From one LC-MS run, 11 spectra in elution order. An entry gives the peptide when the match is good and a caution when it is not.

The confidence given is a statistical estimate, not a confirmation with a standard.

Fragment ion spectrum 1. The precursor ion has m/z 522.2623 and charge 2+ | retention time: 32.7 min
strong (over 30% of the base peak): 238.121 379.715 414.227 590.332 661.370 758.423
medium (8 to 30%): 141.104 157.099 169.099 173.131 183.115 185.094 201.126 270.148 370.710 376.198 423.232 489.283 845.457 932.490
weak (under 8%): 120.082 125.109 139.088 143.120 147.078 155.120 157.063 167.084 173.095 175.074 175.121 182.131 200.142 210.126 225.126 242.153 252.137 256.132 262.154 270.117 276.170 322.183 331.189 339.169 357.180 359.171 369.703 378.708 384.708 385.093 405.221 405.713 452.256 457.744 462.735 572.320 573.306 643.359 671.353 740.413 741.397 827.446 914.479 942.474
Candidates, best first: unidentified
Measured neutral mass: 1042.510 Da

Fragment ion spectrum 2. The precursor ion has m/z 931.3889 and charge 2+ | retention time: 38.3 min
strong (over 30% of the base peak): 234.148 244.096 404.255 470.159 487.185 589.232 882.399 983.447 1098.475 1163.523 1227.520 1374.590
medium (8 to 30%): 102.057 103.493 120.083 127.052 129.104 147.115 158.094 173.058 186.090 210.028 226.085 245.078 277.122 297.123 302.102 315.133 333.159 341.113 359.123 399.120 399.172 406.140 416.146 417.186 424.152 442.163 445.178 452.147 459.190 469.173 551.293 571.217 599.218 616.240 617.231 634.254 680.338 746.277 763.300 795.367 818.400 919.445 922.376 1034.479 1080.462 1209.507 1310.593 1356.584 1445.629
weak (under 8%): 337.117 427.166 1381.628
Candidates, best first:
1. GDENAFEDTSDEM[Oxidation]GLSK isolated at M+1 (confidence 99%)
Modifications: oxidation on M13; Measured neutral mass: 1860.763 Da (M+1 peak)
Fragment ions: 102.06 [E immonium], 120.08 [F immonium], 129.10 [y1-H2O], 147.12 [y1], 158.09 [internal NA-CO], 173.06 [b2], 186.09 [internal NA], 226.09 [internal EN-H2O], 234.15 [y2], 244.10 [internal EN], 245.08 [internal DE], 277.12 [internal FE], 297.12 [internal ENA-H2O], 302.10 [b3], 315.13 [internal ENA], 333.16 [internal NAF], 341.11 [internal DEN-H2O], 359.12 [internal DEN], 399.12 [b4-NH3], 404.26 [y4], 416.15 [b4], 459.19 [a5], 469.17 [b5-H2O], 470.16 [b5-NH3], 487.19 [b5], 551.29 [y5], 616.24 [b6-H2O], 617.23 [b6-NH3], 634.25 [b6], 680.34 [y6], 746.28 [b7-NH3], 763.30 [b7], 795.37 [y7], 818.40 [y8-CH4SO], 882.40 [y8], 919.45 [y9-CH4SO], 922.38 [parent-NH3^2], 983.45 [y9], 1034.48 [y10-CH4SO], 1080.46 [y10-H2O], 1098.48 [y10], 1163.52 [y11-CH4SO], 1209.51 [y11-H2O], 1227.52 [y11], 1310.59 [y12-CH4SO], 1356.58 [y12-H2O], 1374.59 [y12], 1381.63 [y13-CH4SO], 1445.63 [y13]

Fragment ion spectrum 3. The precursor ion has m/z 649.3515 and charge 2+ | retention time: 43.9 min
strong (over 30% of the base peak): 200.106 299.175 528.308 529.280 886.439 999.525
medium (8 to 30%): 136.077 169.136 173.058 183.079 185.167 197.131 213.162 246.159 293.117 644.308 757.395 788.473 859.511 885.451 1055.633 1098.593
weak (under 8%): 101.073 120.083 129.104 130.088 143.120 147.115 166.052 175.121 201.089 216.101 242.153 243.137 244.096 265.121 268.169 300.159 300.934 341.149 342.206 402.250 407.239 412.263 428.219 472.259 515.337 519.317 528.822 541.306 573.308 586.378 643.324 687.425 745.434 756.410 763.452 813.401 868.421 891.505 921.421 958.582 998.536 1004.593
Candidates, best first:
1. AQVIEIDPAN[Deamidated]AR (confidence 95%)
Modifications: deamidation on N10; Measured neutral mass: 1296.688 Da
Fragment ions: 101.07 [Q immonium], 175.12 [y1], 183.08 [b2-NH3], 185.17 [internal VI-CO], 200.11 [b2], 213.16 [internal VI], 243.14 [internal IE], 246.16 [y2], 299.18 [b3], 342.21 [internal VIE], 412.26 [b4], 529.28 [y5], 541.31 [b5], 644.31 [y6], 757.40 [y7], 868.42 [y8-H2O], 886.44 [y8], 999.53 [y9], 1098.59 [y10]

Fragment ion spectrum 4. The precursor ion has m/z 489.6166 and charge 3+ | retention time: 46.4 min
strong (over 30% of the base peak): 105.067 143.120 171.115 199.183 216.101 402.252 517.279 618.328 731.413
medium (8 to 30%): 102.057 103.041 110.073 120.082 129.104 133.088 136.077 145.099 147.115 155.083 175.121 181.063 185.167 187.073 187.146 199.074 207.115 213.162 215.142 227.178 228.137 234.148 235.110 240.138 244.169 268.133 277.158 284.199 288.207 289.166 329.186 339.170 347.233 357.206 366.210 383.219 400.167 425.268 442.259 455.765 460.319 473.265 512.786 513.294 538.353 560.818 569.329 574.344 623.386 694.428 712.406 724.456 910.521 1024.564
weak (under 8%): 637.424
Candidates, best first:
1. SQIINGESVLHLR isolated at M+1 (confidence 99%)
Modifications: none; Measured neutral mass: 1465.828 Da (M+1 peak)
Fragment ions: 102.06 [E immonium], 110.07 [H immonium], 175.12 [y1], 199.07 [b2-NH3], 216.10 [b2], 288.21 [y2], 329.19 [b3], 425.27 [y3], 455.77 [y8^2], 512.79 [y9^2], 538.35 [y4], 560.82 [y10-NH3^2], 569.33 [y10^2], 637.42 [y5], 724.46 [y6], 910.52 [y8], 1024.56 [y9]

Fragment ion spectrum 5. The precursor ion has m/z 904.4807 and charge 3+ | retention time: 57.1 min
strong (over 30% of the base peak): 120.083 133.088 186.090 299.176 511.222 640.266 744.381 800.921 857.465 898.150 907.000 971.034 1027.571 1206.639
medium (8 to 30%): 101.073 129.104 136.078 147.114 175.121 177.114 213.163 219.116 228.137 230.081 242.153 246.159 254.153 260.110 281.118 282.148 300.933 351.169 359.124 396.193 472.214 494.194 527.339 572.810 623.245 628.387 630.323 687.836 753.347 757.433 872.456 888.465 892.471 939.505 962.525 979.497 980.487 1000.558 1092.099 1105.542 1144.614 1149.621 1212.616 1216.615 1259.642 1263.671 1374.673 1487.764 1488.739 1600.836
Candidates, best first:
1. QGINDELQVILIDDGSKDETPAIAR isolated at M+1 (confidence 99%)
Modifications: none; Measured neutral mass: 2710.420 Da (M+1 peak)
Fragment ions: 101.07 [a1], 175.12 [y1], 186.09 [b2], 213.16 [internal VI], 228.14 [internal IN], 230.08 [internal ND], 242.15 [internal LQ], 246.16 [y2], 282.15 [b3-NH3], 299.18 [b3], 359.12 [internal NDE], 396.19 [b4-NH3], 472.21 [internal INDE], 511.22 [b5-NH3], 527.34 [y5], 572.81 [y11^2], 628.39 [y6], 630.32 [y12^2], 640.27 [b6-NH3], 687.84 [y13^2], 744.38 [y14^2], 753.35 [b7-NH3], 757.43 [y7], 800.92 [y15^2], 857.47 [y16^2], 872.46 [y8], 898.15 [parent-H2O^3], 907.00 [y17^2], 962.53 [y18-NH3^2], 971.03 [y18^2], 979.50 [b9-H2O], 980.49 [b9-NH3], 1000.56 [y9], 1027.57 [y19^2], 1092.10 [y20^2], 1144.61 [y11], 1149.62 [y21^2], 1206.64 [y22^2], 1259.64 [y12], 1374.67 [y13], 1487.76 [y14], 1600.84 [y15]

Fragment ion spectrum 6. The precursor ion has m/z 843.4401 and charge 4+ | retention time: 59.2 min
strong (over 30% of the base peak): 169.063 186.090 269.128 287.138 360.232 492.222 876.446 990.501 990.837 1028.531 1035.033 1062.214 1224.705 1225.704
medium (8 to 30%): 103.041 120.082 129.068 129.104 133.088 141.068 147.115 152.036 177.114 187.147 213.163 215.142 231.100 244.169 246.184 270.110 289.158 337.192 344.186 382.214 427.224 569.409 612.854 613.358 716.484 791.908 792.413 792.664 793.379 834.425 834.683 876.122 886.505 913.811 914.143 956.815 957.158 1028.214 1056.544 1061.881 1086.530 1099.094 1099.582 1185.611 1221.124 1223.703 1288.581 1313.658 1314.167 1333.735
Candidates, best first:
1. GQTLTEIWNEKPELFGGHDENQEFPLLVK isolated at M+2 (confidence 75%)
2. GQTLTEIWN[Deamidated]EKPELFGGHDENQEFPLLVK isolated at M+1 (confidence 15%)
The 1 Da shift has two readings: isotope or deamidation.
Measured neutral mass: 3369.731 Da (M+2 peak)
Fragment ions under the best match: 120.08 [F immonium], 129.10 [y1-H2O], 147.12 [y1], 169.06 [b2-NH3], 186.09 [b2], 246.18 [y2], 269.13 [b3-H2O], 270.11 [b3-NH3], 287.14 [b3], 344.19 [internal LTE], 382.21 [b4-H2O], 569.41 [y5], 716.48 [y6], 791.91 [y14^2], 792.41 [y14^2 isotope], 876.12 [y22^3], 913.81 [y23^3], 914.14 [y23^3 isotope], 956.82 [y24^3], 957.16 [y24^3 isotope], 990.50 [y25^3], 990.84 [y25^3 isotope], 1035.03 [y18^2], 1061.88 [y27^3], 1062.21 [y27^3 isotope], 1313.66 [y22^2], 1314.17 [y22^2 isotope]

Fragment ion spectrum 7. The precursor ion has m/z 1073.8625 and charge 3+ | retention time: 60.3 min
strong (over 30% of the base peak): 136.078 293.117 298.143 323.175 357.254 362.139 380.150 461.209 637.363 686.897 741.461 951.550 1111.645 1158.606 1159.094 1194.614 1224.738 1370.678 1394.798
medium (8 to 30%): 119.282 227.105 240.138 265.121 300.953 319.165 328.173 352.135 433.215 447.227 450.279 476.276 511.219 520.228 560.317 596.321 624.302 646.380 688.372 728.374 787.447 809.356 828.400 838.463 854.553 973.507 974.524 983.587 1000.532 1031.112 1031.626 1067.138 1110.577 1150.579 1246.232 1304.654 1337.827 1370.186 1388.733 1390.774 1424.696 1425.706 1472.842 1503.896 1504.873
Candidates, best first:
1. YESVMGYAPSFYVAN[Deamidated]IGEGAHWVGAIQGDK isolated at M+2 (confidence 75%)
2. YESVMGYAPSFYVANIGEGAHWVGAIQGDK isolated at M+3 (confidence 15%)
The 1 Da shift has two readings: isotope or deamidation.
Measured neutral mass: 3218.566 Da (M+2 peak)
Fragment ions under the best match: 136.08 [Y immonium], 265.12 [a2], 293.12 [b2], 319.17 [y3], 352.14 [internal MGY], 362.14 [b3-H2O], 380.15 [b3], 447.23 [y4], 461.21 [b4-H2O], 560.32 [y5], 688.37 [y7], 787.45 [y8], 973.51 [y9], 1110.58 [y10], 1150.58 [y22-NH3^2], 1159.09 [y22^2], 1194.61 [y23^2], 1304.65 [y25^2], 1370.19 [y26^2], 1370.68 [y26^2 isotope], 1424.70 [y14], 1425.71 [y14 isotope]

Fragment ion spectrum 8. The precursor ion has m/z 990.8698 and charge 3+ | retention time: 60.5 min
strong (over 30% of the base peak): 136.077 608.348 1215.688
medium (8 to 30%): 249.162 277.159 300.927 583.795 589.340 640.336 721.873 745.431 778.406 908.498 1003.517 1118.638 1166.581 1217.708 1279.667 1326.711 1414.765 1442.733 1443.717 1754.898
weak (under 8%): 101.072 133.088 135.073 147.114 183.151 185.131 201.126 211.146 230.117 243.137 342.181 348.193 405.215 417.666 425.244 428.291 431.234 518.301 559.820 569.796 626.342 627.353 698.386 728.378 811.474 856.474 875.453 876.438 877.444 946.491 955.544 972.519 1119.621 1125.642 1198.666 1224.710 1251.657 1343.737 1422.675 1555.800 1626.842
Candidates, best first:
1. YMRPLVDAGYIYIAQPPLYGVALGNSK isolated at M+1 (confidence 99%)
Modifications: none; Measured neutral mass: 2969.588 Da (M+1 peak)
Fragment ions: 101.07 [Q immonium], 136.08 [Y immonium], 147.11 [y1], 183.15 [internal PL-CO], 185.13 [internal IA], 211.15 [internal PL], 249.16 [internal YI-CO], 277.16 [internal YI], 348.19 [y3], 405.22 [y4], 425.24 [internal PLVD], 431.23 [internal PLYG], 518.30 [y5], 559.82 [y11^2], 583.80 [b10^2], 589.34 [y6], 608.35 [y12^2], 640.34 [b11^2], 721.87 [b12^2], 745.43 [y8], 778.41 [b13^2], 875.45 [b7], 908.50 [y9], 946.49 [b8], 1003.52 [b9], 1118.64 [y11], 1166.58 [b10], 1198.67 [y12-NH3], 1215.69 [y12], 1279.67 [b11], 1326.71 [y13-NH3], 1343.74 [y13], 1442.73 [b12], 1555.80 [b13], 1626.84 [b14], 1754.90 [b15]

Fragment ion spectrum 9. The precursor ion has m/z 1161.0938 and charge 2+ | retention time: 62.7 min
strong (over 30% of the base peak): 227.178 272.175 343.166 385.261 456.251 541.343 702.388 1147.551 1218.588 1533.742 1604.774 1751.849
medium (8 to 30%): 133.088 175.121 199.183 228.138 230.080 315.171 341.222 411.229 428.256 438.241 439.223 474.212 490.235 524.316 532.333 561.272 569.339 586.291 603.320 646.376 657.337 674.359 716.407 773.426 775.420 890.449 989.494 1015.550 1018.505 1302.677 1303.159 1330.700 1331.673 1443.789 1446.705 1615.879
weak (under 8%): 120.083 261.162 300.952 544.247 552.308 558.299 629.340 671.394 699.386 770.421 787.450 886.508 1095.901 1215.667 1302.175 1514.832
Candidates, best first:
1. LLNDIFASDLAEQDENFLPR isolated at M+1 (confidence 99%)
Modifications: none; Measured neutral mass: 2320.173 Da (M+1 peak)
Fragment ions: 120.08 [F immonium], 175.12 [y1], 199.18 [a2], 227.18 [b2], 228.14 [internal LN], 230.08 [internal ND], 261.16 [internal IF], 272.18 [y2], 341.22 [b3], 343.17 [internal LND], 385.26 [y3], 428.26 [a4], 438.24 [b4-H2O], 439.22 [b4-NH3], 456.25 [b4], 490.24 [internal NDIF], 532.33 [y4], 541.34 [a5], 552.31 [b5-NH3], 569.34 [b5], 646.38 [y5], 657.34 [y11-H2O^2], 699.39 [b6-NH3], 716.41 [b6], 770.42 [b7-NH3], 775.42 [y6], 787.45 [b7], 890.45 [y7], 1018.51 [y8], 1147.55 [y9], 1218.59 [y10], 1302.68 [b12], 1331.67 [y11], 1446.71 [y12], 1533.74 [y13], 1604.77 [y14], 1751.85 [y15]

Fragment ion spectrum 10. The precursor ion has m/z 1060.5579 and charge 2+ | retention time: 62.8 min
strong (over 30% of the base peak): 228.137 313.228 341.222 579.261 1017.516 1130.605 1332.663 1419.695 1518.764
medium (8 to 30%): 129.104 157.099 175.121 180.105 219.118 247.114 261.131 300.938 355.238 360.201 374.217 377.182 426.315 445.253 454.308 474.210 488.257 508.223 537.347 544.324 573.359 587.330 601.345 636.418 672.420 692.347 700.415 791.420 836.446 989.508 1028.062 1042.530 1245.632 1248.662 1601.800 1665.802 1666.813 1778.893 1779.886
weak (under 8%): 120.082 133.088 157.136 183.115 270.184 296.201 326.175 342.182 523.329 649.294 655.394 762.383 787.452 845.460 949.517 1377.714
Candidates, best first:
1. GVAIIM[Oxidation]VSSDLPEVLAMSDR isolated at M+1 (confidence 99%)
Modifications: oxidation on M6; Measured neutral mass: 2119.101 Da (M+1 peak)
Fragment ions: 129.10 [a2], 157.10 [b2], 175.12 [y1], 219.12 [internal M[Oxidation]V-CO], 228.14 [b3], 247.11 [internal M[Oxidation]V], 261.13 [internal IM[Oxidation]], 313.23 [a4], 326.18 [internal DLP], 341.22 [b4], 360.20 [internal IM[Oxidation]V], 374.22 [internal IIM[Oxidation]], 377.18 [y3], 426.32 [a5], 445.25 [internal AIIM[Oxidation]], 454.31 [b5], 508.22 [y4], 537.35 [b6-CH4SO], 579.26 [y5], 601.35 [b6], 636.42 [b7-CH4SO], 672.42 [a7], 692.35 [y6], 700.42 [b7], 787.45 [b8], 791.42 [y7], 989.51 [b10], 1017.52 [y9], 1028.06 [parent-CH4SO^2], 1130.61 [y10], 1245.63 [y11], 1332.66 [y12], 1419.70 [y13], 1518.76 [y14], 1601.80 [y15-CH4SO], 1665.80 [y15], 1666.81 [y15 isotope], 1778.89 [y16], 1779.89 [y16 isotope]

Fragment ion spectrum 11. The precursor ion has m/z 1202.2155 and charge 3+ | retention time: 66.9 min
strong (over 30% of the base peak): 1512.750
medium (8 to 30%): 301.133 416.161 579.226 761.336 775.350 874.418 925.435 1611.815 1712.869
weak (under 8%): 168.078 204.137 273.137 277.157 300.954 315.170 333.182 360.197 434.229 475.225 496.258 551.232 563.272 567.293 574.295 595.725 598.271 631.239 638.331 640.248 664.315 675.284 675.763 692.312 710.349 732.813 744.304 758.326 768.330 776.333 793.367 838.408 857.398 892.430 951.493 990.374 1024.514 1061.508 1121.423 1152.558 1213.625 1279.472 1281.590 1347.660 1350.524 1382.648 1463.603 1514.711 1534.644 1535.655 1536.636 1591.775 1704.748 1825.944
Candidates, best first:
1. HFMTDDDQMSAALAGIQQEMTEQVSQFETEGK isolated at M+2 (confidence 95%)
Modifications: none; Measured neutral mass: 3603.625 Da (M+2 peak)
Fragment ions: 204.14 [y2], 273.14 [y5-H2O^2], 315.17 [y3-H2O], 333.18 [y3], 434.23 [y4], 563.27 [y5], 595.73 [b10-H2O^2], 631.24 [b11-H2O^2], 640.25 [b11^2], 675.76 [b12^2], 710.35 [y6], 838.41 [y7], 925.44 [y8], 990.37 [b8], 1024.51 [y9], 1061.51 [y19-H2O^2], 1121.42 [b9], 1152.56 [y10], 1279.47 [b11], 1281.59 [y11], 1350.52 [b12], 1382.65 [y12], 1463.60 [b13], 1534.64 [b14], 1535.66 [b14 isotope], 1704.75 [b16]

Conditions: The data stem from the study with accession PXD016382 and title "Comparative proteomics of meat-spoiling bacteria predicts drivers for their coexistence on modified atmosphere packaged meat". Digestion of the proteins employed trypsin. Acquisition: HCD on Q Exactive HF-X.